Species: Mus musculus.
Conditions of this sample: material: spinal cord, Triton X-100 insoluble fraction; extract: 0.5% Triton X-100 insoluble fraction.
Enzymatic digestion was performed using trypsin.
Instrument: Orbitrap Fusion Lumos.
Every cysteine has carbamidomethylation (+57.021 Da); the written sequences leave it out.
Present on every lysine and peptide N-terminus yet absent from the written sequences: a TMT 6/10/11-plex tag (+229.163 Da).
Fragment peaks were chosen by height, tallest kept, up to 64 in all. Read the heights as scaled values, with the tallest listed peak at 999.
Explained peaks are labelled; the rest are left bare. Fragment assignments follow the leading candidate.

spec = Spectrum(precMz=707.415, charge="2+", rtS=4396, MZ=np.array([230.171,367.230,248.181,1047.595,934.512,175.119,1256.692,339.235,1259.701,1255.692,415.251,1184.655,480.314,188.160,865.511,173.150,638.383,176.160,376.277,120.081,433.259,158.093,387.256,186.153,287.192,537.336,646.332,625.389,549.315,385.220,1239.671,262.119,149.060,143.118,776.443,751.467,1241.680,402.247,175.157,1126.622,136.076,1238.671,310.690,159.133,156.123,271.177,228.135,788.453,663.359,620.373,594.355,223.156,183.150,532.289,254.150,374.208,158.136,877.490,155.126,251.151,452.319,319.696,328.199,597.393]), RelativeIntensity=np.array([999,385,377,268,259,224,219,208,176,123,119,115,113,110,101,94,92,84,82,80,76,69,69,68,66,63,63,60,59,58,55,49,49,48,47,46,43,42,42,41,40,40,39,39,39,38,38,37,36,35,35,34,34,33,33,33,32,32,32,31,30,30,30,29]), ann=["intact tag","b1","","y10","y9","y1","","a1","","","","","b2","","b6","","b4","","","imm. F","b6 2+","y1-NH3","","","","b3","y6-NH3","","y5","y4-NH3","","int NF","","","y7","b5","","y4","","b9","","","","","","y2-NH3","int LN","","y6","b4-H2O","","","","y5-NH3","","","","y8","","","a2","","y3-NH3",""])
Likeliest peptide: HLGTLNFGGIR
Estimated confidence: secure, 99%
Mods: only the fixed ones
Chemical formula: C61[13C]4H105N18[15N]O16
Intensity explained: 59%
Bonds covered: 9 of 10
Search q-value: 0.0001
Source protein: V-type proton ATPase 116 kDa subunit a 1 (Atp6v0a1, Q9Z1G4)
Order not fixed by the main ion series: none